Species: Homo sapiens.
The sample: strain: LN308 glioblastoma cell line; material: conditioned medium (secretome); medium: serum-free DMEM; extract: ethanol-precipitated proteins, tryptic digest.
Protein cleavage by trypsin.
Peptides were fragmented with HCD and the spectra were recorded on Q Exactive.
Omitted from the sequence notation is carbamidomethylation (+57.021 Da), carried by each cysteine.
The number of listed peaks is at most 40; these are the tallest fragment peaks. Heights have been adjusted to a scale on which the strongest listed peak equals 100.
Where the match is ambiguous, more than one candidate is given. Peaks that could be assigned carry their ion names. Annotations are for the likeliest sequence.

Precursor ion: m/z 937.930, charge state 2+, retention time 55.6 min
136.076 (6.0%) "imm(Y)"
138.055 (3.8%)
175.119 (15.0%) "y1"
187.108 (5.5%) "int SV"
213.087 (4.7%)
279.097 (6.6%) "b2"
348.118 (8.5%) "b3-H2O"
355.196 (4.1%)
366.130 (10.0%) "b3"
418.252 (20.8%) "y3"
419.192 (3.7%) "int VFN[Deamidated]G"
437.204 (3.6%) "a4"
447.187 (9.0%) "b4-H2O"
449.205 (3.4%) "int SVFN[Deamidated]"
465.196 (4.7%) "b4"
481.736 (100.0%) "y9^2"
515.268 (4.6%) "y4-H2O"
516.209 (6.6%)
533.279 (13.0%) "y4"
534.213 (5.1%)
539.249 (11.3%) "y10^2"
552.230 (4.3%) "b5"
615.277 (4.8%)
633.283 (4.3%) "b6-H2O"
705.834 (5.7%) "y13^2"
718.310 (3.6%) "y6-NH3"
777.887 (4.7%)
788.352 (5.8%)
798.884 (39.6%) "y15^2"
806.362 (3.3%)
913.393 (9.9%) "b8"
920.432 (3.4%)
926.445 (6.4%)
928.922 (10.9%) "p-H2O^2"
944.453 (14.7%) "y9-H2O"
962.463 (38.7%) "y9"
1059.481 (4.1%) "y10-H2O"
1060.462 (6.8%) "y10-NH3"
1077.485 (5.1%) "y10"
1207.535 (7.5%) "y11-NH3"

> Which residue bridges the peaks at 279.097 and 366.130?
The spacing comes out at 87.033. That corresponds to serine (S), residue mass 87.032.

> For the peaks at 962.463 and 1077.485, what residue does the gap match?
Here the gap is 115.022, a match for asparagine (N) with deamidation with its residue mass of 115.027.

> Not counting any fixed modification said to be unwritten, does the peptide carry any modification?
Yes, report deamidation on N8.

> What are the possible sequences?
1) YDSVSVFN[Deamidated]GAVSDDSRR: 99%